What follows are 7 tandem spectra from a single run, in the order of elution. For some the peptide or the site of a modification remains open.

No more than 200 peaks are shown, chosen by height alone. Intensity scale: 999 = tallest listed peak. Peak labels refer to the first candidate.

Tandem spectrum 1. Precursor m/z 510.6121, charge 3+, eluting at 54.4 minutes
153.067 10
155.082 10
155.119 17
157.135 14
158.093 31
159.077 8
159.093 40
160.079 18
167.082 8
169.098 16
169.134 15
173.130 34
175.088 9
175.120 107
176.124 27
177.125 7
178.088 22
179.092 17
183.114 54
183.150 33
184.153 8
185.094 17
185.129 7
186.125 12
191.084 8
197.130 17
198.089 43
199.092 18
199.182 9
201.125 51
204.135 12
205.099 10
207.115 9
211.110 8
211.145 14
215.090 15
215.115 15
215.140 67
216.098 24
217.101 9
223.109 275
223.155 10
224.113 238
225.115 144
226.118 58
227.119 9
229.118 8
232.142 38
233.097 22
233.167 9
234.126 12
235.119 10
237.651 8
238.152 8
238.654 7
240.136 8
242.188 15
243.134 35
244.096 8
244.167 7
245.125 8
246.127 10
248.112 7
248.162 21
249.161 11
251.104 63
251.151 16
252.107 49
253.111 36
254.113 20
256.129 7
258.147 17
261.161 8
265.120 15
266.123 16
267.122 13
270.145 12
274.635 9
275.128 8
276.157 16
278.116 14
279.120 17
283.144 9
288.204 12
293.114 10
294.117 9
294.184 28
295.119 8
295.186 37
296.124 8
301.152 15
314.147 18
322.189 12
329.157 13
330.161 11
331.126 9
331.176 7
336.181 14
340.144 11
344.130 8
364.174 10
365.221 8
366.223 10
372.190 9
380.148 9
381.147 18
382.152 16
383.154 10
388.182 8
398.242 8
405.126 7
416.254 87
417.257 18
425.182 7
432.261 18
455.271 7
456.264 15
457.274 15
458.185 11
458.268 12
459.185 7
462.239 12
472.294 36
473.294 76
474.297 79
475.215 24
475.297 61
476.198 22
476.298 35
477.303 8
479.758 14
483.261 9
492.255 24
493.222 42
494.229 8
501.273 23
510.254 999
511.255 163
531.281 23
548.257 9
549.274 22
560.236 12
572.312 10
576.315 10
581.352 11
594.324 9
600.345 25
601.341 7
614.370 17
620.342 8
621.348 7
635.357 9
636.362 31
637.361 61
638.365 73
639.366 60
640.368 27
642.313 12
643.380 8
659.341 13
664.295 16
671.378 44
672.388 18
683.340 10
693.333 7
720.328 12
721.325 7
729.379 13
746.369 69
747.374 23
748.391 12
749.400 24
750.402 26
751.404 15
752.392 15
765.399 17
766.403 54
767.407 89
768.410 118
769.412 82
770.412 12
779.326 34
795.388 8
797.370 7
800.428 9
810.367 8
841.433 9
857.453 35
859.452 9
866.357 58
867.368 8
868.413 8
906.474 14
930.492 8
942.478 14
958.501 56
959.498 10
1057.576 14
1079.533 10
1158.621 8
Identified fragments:
  248.162 y2 +TK
  416.254 y4 +PA
  531.281 y5 +D
  659.341 y6 +Q
  746.369 y7 +S
  859.452 y8 +I
  930.492 y9 +A
  301.152 b2 +K(cam)D
  388.182 b3 +S
  501.273 b4 +L
  600.345 b5 +V
  671.378 b6 +A
  398.242 y4-H2O
  642.313 y6-NH3
  283.144 b2-H2O
  483.261 b4-H2O
  643.380 a6
  417.257 y4 M+1
  672.388 b6 M+1
  747.374 y7 M+1
What it could be:
* K(cam)DSLVAISQDPATK [very low, 35%]
* something unlisted [moderate, 65%]

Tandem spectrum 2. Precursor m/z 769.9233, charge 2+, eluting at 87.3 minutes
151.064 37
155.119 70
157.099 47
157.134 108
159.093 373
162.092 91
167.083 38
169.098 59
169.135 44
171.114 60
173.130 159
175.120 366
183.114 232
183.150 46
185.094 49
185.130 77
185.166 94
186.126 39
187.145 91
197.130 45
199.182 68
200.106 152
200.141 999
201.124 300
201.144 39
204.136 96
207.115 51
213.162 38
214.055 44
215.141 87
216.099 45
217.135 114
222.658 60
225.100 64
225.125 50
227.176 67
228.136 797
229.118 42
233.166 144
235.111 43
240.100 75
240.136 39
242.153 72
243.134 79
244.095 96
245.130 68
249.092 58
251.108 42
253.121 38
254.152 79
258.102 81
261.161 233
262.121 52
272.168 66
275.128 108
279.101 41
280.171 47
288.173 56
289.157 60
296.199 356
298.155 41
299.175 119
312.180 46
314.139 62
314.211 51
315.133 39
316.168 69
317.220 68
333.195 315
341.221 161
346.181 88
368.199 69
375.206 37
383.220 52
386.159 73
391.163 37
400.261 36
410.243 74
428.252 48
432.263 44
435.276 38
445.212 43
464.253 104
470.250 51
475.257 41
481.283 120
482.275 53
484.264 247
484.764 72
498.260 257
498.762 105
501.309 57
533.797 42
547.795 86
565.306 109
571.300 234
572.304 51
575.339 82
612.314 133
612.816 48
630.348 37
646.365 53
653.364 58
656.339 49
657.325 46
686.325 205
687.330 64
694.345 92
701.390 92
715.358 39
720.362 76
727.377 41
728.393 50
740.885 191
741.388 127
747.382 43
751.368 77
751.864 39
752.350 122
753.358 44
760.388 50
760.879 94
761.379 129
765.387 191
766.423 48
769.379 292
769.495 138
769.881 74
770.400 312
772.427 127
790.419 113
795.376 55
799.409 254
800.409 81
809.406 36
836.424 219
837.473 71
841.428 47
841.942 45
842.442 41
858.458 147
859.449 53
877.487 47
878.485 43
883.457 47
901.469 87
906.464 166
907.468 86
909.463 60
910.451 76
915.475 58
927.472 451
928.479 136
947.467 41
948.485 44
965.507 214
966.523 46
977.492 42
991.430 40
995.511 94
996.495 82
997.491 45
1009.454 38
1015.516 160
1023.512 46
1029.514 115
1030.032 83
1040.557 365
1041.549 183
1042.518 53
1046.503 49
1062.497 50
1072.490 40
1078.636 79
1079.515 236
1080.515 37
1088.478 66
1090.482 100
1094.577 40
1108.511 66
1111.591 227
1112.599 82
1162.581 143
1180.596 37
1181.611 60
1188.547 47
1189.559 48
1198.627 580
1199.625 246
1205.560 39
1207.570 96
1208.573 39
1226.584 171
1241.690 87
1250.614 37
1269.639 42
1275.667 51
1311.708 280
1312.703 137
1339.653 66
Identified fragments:
  175.120 y1 +R
  312.180 y2 +H
  383.220 y3 +A
  470.250 y4 +S
  571.300 y5 +T
  686.325 y6 +D
  799.409 y7 +L
  927.472 y8 +Q
  1040.557 y9 +L
  1111.591 y10 +A
  1198.627 y11 +S
  1311.708 y12 +I
  228.136 b2 +(cam)-GL
  341.221 b3 +I
  428.252 b4 +S
  909.463 y8-H2O
  910.451 y8-NH3
  1094.577 y10-NH3
  547.795 y10-NH3++
  1181.611 y11-NH3
  410.243 b4-H2O
  481.283 b5-H2O
  200.141 a2
  400.261 a4
  296.199 internal LIS-H2O
  314.211 internal LIS
  201.144 a2 M+1
  572.304 y5 M+1
  687.330 y6 M+1
  800.409 y7 M+1
  928.479 y8 M+1
  1112.599 y10 M+1
  1199.625 y11 M+1
  1312.703 y12 M+1
What it could be:
* (cam)-GLISALQLDTSAHR [moderate, 65%]
* something unlisted [very low, 35%]

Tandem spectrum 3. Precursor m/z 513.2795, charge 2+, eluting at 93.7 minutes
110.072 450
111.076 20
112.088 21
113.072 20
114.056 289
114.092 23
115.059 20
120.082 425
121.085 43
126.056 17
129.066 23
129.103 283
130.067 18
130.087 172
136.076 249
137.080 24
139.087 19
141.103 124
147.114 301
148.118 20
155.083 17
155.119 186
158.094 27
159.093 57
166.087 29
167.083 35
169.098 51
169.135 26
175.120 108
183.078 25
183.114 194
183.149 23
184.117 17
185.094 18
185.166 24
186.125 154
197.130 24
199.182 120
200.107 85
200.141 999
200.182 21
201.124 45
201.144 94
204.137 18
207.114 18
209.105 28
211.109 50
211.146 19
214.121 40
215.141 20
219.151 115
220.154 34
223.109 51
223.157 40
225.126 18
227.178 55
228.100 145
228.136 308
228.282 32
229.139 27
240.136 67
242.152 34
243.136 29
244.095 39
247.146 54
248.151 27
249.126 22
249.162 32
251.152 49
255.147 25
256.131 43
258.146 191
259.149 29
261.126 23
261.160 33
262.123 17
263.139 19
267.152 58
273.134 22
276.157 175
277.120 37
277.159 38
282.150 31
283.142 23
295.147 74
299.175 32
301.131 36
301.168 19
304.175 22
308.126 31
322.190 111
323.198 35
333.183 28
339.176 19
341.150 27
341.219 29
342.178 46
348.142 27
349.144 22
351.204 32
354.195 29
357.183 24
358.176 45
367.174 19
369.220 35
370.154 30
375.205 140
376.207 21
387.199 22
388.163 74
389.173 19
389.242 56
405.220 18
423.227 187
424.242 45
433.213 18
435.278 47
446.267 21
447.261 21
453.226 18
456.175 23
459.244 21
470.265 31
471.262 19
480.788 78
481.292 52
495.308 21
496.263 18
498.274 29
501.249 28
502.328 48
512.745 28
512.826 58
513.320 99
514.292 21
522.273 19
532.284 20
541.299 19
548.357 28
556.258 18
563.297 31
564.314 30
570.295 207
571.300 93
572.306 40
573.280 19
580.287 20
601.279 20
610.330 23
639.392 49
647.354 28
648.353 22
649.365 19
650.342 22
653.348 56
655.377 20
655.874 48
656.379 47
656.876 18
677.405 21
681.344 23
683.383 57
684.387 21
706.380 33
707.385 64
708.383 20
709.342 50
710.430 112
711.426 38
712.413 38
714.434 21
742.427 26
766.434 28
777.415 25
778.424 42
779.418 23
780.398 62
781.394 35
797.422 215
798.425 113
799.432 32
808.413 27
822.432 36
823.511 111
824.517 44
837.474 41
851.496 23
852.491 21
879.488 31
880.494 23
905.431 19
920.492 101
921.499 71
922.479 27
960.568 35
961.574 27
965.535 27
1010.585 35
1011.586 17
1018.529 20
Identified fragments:
  147.114 y1 +K
  276.157 y2 +E
  423.227 y3 +F
  570.295 y4 +F
  683.383 y5 +I
  797.422 y6 +N
  228.136 b2 +NI
  342.178 b3 +N
  129.103 y1-H2O
  130.087 y1-NH3
  258.146 y2-H2O
  405.220 y3-H2O
  780.398 y6-NH3
  211.109 b2-NH3
  200.141 a2
  341.219 internal INI
  375.205 internal NIF
  522.273 internal NIFF
  120.082 imm. F
  121.085 imm. F M+1
  148.118 y1 M+1
  201.144 a2 M+1
  229.139 b2 M+1
  259.149 y2-H2O M+1
  277.159 y2 M+1
  376.207 internal NIF M+1
  571.300 y4 M+1
  572.306 y4 M+2
  684.387 y5 M+1
  781.394 y6-NH3 M+1
  798.425 y6 M+1
  799.432 y6 M+2
What it could be:
* NINIFFEK via the M+1 peak [very high, 99%]
PTMs: none; Matched intensity: 38%; Bond coverage: 6 of 7; Residues whose order the peaks leave open: N1-I2

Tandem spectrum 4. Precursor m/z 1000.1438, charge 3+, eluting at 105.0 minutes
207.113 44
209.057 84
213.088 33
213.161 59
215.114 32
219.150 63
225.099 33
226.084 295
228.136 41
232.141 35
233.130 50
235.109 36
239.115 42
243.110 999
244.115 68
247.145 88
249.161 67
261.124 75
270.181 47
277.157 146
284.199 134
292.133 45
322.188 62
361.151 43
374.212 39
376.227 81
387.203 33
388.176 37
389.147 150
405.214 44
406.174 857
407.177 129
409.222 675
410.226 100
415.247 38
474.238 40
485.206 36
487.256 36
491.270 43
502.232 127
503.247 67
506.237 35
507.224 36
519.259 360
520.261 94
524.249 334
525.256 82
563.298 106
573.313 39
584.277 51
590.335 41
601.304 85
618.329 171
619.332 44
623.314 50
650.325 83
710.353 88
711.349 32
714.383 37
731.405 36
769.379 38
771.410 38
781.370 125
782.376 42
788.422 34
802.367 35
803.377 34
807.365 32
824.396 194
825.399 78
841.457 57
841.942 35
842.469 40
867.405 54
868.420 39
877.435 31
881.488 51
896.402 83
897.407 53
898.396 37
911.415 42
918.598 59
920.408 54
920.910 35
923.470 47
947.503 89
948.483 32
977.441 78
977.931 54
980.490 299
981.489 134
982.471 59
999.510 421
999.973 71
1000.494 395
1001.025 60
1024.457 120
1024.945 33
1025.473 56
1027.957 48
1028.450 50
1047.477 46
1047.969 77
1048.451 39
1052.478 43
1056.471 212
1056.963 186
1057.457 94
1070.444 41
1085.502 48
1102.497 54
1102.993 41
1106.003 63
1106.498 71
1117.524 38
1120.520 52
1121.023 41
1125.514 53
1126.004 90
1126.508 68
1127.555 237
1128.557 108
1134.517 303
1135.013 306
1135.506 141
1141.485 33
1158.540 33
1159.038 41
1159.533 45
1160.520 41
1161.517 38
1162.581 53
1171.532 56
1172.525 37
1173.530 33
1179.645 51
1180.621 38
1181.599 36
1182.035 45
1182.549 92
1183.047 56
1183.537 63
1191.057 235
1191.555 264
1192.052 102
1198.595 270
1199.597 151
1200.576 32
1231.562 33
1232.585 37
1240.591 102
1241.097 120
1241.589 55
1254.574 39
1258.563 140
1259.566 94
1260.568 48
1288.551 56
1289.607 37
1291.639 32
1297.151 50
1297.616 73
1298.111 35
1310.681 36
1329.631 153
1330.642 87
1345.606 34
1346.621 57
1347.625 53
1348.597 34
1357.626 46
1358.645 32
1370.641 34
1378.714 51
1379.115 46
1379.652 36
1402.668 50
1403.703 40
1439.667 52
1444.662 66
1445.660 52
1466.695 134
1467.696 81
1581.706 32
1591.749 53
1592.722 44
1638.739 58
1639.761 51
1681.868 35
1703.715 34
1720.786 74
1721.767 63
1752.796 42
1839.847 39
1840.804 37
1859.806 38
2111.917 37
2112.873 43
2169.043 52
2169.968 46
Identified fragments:
  322.188 y2 +FR
  409.222 y3 +S
  524.249 y4 +D
  623.314 y5 +V
  710.353 y6 +S
  824.396 y7 +N
  923.470 y8 +V
  980.490 y9 +G
  1127.555 y10 +F
  1198.595 y11 +A
  1329.631 y12 +M
  1466.695 y13 +H
  1581.706 y14 +D
  1638.739 y15 +G
  1752.796 y16 +N
  920.408 y17++ +S
  977.441 y18++ +N
  1027.957 y19++ +T
  2111.917 y20 +G
  1056.471 y20++
  1106.003 y21++ +V
  1134.517 y22++ +G
  1191.057 y23++ +L
  1240.591 y24++ +V
  243.110 b2 +NQ
  406.174 b3 +Y
  519.259 b4 +L
  618.329 b5 +V
  731.405 b6 +L
  506.237 y4-H2O
  507.224 y4-NH3
  807.365 y7-NH3
  911.415 y17-H2O++
  1125.514 y22-H2O++
  1126.004 y22-NH3++
  1182.549 y23-NH3++
  225.099 b2-H2O
  226.084 b2-NH3
  389.147 b3-NH3
  502.232 b4-NH3
  601.304 b5-NH3
  714.383 b6-NH3
  771.410 b7-NH3
  215.114 a2
  590.335 a5
  207.113 internal SF-CO
  213.161 internal LV
  235.109 internal SF
  249.161 internal YL-CO
  270.181 internal VLG
  277.157 internal YL
  292.133 internal QY
  376.227 internal YLV
  405.214 internal QYL
  407.177 internal MAFG
  244.115 b2 M+1
  410.226 y3 M+1
  520.261 b4 M+1
  525.256 y4 M+1
  619.332 b5 M+1
  825.399 y7 M+1
  920.910 y17++ M+1
  981.489 y9 M+1
  1028.450 y19++ M+1
  1106.498 y21++ M+1
  1126.508 y22-NH3++ M+1
  1128.557 y10 M+1
  1135.013 y22++ M+1
  1135.506 y22++ M+2
  1183.047 y23-NH3++ M+1
  1191.555 y23++ M+1
  1192.052 y23++ M+2
  1199.597 y11 M+1
  1241.097 y24++ M+1
  1241.589 y24++ M+2
  1330.642 y12 M+1
  1467.696 y13 M+1
What it could be:
* NQYLVLGVGTNSNGDHMAFGVNSVDSFR [moderate, 75%]
* something unlisted [very low, 25%]

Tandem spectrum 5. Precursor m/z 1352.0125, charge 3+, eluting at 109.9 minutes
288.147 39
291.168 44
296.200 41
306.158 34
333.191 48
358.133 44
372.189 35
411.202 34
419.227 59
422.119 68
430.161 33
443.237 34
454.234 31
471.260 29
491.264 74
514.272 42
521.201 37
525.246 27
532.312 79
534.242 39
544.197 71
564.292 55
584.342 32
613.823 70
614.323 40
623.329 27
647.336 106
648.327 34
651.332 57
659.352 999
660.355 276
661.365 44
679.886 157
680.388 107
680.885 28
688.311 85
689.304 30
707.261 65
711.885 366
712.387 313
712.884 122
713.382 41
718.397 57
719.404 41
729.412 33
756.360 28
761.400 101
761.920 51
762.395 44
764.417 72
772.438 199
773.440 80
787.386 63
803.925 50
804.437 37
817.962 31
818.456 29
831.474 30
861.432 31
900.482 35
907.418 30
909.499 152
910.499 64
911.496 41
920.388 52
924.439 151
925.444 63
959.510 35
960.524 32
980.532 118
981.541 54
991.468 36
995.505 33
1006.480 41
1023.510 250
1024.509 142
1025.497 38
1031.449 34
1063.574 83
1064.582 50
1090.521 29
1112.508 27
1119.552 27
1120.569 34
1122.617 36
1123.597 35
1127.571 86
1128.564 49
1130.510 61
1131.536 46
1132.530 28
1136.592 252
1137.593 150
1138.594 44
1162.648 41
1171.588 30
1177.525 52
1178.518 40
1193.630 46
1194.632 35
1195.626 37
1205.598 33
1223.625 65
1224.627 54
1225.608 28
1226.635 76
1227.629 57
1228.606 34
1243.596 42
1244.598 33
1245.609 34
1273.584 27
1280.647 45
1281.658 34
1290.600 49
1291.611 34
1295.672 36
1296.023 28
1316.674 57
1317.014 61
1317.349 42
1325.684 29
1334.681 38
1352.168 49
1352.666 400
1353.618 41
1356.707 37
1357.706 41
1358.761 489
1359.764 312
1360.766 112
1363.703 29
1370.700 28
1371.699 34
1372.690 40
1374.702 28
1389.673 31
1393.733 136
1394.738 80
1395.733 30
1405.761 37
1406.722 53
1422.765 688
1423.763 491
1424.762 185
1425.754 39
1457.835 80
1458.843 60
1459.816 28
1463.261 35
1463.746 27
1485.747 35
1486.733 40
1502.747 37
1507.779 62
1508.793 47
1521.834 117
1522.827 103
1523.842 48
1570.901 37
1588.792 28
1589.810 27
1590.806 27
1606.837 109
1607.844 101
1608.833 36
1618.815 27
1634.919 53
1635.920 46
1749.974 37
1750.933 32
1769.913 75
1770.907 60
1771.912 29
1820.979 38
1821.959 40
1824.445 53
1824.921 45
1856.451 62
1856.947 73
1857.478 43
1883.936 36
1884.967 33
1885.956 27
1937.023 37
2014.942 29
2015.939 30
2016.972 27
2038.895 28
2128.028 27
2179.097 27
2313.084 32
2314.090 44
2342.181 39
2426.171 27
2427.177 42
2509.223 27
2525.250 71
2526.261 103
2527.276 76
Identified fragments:
  333.191 y3 +SAR
  491.264 y5 +GT
  659.352 y7 +PA
  772.438 y8 +L
  909.499 y9 +H
  980.532 y10 +A
  1127.571 y11 +M(ox)
  564.292 y11++
  1226.635 y12 +V
  613.823 y12++
  1422.765 y14 +PV
  711.885 y14++
  1521.834 y15 +V
  1634.919 y16 +I
  817.962 y16++
  1820.979 y18 +AD
  1031.449 b8
  1130.510 b9 +V
  1243.596 b10 +I
  1063.574 y11-CH4SO
  1162.648 y12-CH4SO
  1358.761 y14-CH4SO
  679.886 y14-CH4SO++
  1457.835 y15-CH4SO
  959.510 y19-H2O++
  1112.508 b9-H2O
  296.200 internal VPV
  372.189 internal SGIN
  430.161 internal QDAD
  443.237 internal PVVM(ox)
  514.272 internal PVVM(ox)A
  521.201 internal YNQD
  651.332 internal PVVM(ox)AH
  614.323 y12++ M+1
  660.355 y7 M+1
  680.388 y14-CH4SO++ M+1
  680.885 y14-CH4SO++ M+2
  712.387 y14++ M+1
  712.884 y14++ M+2
  713.382 y14++ M+3
  773.440 y8 M+1
  818.456 y16++ M+1
  910.499 y9 M+1
  911.496 y9 M+2
  981.541 y10 M+1
  1064.582 y11-CH4SO M+1
  1227.629 y12 M+1
  1244.598 b10 M+1
  1245.609 b10 M+2
  1359.764 y14-CH4SO M+1
  1360.766 y14-CH4SO M+2
  1423.763 y14 M+1
  1424.762 y14 M+2
  1425.754 y14 M+3
  1458.843 y15-CH4SO M+1
  1522.827 y15 M+1
  1523.842 y15 M+2
  1635.920 y16 M+1
What it could be:
* H(ox)VC(cam)NNLNYVISGINVYNQDADIVPVVM(ox)AHLPAGTSAR [very low, 35%]
* something unlisted [moderate, 65%]

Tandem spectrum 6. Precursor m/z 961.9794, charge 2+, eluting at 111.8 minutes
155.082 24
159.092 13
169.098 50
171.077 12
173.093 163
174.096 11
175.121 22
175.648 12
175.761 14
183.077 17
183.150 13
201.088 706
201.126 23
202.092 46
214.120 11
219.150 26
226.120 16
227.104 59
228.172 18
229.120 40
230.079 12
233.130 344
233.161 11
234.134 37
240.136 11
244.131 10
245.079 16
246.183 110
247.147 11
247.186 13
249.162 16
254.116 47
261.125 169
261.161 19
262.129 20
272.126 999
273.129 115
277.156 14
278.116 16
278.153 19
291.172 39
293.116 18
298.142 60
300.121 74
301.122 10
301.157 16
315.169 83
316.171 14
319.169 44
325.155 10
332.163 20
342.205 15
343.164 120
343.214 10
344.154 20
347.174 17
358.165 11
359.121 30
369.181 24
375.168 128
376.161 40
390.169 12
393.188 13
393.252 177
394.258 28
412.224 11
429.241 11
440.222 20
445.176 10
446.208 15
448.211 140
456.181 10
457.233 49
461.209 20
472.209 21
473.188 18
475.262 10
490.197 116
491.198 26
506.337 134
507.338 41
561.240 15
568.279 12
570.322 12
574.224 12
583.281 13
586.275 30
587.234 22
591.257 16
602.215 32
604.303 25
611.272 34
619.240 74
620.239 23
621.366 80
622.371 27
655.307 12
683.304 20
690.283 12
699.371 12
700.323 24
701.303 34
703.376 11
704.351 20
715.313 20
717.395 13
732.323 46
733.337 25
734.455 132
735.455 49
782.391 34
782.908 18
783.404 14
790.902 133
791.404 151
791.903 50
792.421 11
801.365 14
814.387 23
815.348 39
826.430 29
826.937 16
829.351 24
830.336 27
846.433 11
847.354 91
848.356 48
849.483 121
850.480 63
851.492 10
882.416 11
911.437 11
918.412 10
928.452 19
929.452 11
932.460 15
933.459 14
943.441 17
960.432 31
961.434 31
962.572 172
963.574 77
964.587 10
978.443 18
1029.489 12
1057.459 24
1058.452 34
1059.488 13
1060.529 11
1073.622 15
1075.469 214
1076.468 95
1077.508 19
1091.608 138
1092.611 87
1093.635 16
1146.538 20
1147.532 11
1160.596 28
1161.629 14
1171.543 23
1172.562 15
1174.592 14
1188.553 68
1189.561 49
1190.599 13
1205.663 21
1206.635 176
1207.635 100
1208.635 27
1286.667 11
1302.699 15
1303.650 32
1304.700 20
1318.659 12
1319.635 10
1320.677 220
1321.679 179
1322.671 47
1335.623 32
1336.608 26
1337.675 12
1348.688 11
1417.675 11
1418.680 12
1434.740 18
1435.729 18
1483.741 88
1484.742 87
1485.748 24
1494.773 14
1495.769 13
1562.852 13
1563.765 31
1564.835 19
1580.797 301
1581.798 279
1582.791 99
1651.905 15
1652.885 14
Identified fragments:
  246.183 y2 +VK
  393.252 y3 +F
  506.337 y4 +I
  621.366 y5 +D
  734.455 y6 +L
  849.483 y7 +D
  1091.608 y9 +EL
  1206.635 y10 +N(deam)
  1320.677 y11 +N
  1483.741 y12 +Y
  1580.797 y13 +P
  790.902 y13++
  201.088 b2 +AE
  272.126 b3 +A
  343.164 b4 +A
  440.222 b5 +P
  228.172 y2-H2O
  1303.650 y11-NH3
  1563.765 y13-NH3
  782.391 y13-NH3++
  183.077 b2-H2O
  254.116 b3-H2O
  325.155 b4-H2O
  1057.459 b10-NH3
  173.093 a2
  244.131 a3
  315.169 a4
  412.224 a5
  169.098 internal AP
  201.126 internal LD-CO
  219.150 internal FV-CO
  229.120 internal LD
  230.079 internal NN(deam)
  233.130 internal PY-CO
  240.136 internal AAP
  245.079 internal N(deam)E
  247.147 internal FV
  261.125 internal PY
  261.161 internal IF
  278.116 internal YN
  332.163 internal APY
  342.205 internal LDL
  358.165 internal N(deam)EL
  359.121 internal NN(deam)E
  369.181 internal EAAP
  375.168 internal PYN
  446.208 internal APYN
  457.233 internal LDLD
  472.209 internal NN(deam)EL
  473.188 internal N(deam)ELD
  475.262 internal DIFV
  490.197 internal PYNN(deam)
  619.240 internal PYNN(deam)E
  732.323 internal PYNN(deam)EL
  174.096 a2 M+1
  202.092 b2 M+1
  234.134 internal PY-CO M+1
  247.186 y2 M+1
  262.129 internal PY M+1
  273.129 b3 M+1
  316.171 a4 M+1
  394.258 y3 M+1
  491.198 internal PYNN(deam) M+1
  507.338 y4 M+1
  620.239 internal PYNN(deam)E M+1
  622.371 y5 M+1
  735.455 y6 M+1
  791.404 y13++ M+1
  791.903 y13++ M+2
  850.480 y7 M+1
  1092.611 y9 M+1
  1207.635 y10 M+1
  1208.635 y10 M+2
  1321.679 y11 M+1
  1484.742 y12 M+1
  1485.748 y12 M+2
  1581.798 y13 M+1
  1582.791 y13 M+2
What it could be:
* AEAAPYNN(deam)ELDLDIFVK [high, 95%]
PTMs: deamidation on N8; Precursor mass error: +6.9 ppm; Matched intensity: 69%; Bond coverage: 13 of 16; Residues whose order the peaks leave open: A1-E2, E9-L10, V16-K17

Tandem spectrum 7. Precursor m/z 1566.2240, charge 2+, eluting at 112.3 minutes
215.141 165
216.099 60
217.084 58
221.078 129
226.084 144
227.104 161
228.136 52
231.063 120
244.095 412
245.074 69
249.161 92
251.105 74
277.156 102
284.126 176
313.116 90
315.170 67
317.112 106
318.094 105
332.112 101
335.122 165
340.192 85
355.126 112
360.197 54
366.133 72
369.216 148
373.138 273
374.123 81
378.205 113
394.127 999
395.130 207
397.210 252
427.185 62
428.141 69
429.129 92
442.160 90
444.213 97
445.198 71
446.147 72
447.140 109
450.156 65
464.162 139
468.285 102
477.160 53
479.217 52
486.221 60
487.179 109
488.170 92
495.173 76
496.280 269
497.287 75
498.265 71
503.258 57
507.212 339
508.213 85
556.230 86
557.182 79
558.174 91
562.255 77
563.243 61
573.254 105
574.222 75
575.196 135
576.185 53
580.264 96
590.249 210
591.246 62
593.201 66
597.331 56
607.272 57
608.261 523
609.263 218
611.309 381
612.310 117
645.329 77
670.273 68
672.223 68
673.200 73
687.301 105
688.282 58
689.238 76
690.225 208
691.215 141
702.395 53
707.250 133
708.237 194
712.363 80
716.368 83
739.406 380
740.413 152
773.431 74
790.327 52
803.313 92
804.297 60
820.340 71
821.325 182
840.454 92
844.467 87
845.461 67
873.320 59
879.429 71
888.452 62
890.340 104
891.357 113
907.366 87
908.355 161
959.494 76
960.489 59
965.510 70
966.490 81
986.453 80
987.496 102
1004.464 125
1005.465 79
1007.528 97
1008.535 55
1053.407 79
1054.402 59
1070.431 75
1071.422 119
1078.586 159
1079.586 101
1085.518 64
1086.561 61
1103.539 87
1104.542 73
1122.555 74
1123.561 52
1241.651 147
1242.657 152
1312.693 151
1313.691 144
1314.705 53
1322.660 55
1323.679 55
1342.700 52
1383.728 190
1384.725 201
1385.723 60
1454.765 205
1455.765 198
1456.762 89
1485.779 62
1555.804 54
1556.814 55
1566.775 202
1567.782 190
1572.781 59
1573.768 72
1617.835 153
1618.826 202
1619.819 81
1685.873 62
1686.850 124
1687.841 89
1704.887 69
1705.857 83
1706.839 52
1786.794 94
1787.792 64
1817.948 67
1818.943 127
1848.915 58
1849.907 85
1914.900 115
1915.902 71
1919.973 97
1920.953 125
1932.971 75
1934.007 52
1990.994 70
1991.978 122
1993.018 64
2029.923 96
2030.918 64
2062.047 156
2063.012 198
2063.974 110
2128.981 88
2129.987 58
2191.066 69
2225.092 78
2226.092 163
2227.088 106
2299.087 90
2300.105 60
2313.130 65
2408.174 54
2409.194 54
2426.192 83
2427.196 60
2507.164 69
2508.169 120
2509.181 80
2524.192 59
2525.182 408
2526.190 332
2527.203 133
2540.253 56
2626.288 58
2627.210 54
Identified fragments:
  221.078 y2 +SD
  335.122 y3 +N
  464.162 y4 +E
  707.250 y6 +NE
  820.340 y7 +L
  907.366 y8 +S
  1070.431 y9 +Y
  2524.192 y23
  231.063 b2 +DD
  394.127 b3 +Y
  507.212 b4 +L
  608.261 b5 +T
  1004.464 b9
  1103.539 b10 +V
  1848.915 b16
  1990.994 b18 +AA
  2225.092 b20 +AY
  317.112 y3-H2O
  318.094 y3-NH3
  447.140 y4-NH3
  575.196 y5-H2O
  576.185 y5-NH3
  689.238 y6-H2O
  690.225 y6-NH3
  803.313 y7-NH3
  890.340 y8-NH3
  1053.407 y9-NH3
  2507.164 y23-NH3
  590.249 b5-H2O
  687.301 b6-H2O
  986.453 b9-H2O
  1085.518 b10-H2O
  2408.174 b22-NH3
  366.133 a3
  479.217 a4
  580.264 a5
  284.126 internal PEG
  315.170 internal SLN
  340.192 internal PEL
  355.126 internal NEE-H2O
  360.197 internal YLT-H2O
  373.138 internal NEE
  378.205 internal YLT
  397.210 internal PEGL
  444.213 internal SLNE
  468.285 internal KPEL
  486.221 internal LNEE
  487.179 internal NEEN
  496.280 internal PEGLV
  611.309 internal PEGLVD
  645.329 internal PELYAA
  395.130 b3 M+1
  497.287 internal PEGLV M+1
  508.213 b4 M+1
  609.263 b5 M+1
  612.310 internal PEGLVD M+1
  1005.465 b9 M+1
  1054.402 y9-NH3 M+1
  1104.542 b10 M+1
  1849.907 b16 M+1
  2226.092 b20 M+1
  2227.088 b20 M+2
  2409.194 b22-NH3 M+1
  2508.169 y23-NH3 M+1
  2509.181 y23-NH3 M+2
What it could be:
* DDYLTPEGLVDKPELYAAAYSLNEENSD [high, 90%]
PTMs: none; Precursor mass error: +6.1 ppm; Matched intensity: 39%; Bond coverage: 15 of 27; Residues whose order the peaks leave open: P6-L9, D11-Y16, N23-E24, S27-D28

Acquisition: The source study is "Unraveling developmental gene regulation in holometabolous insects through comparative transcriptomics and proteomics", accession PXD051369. Origin (species): Bombyx mori. Developmental time course of the silkworm Bombyx mori covering egg, larval, pupal and adult stages, profiled by paired proteomics and 3' RNA-seq from the same whole-animal samples. Five pooled replicates per timepoint were measured by label-free single-shot proteomics to characterise stage-specific protein dynamics and compare them with transcripts and with Drosophila melanogaster. Conditions of this sample: material: whole animal; time: egg, freshly laid (white); stage: egg. The proteins had been digested by trypsin. Spectra from Orbitrap Exploris 480, fragmentation method HCD.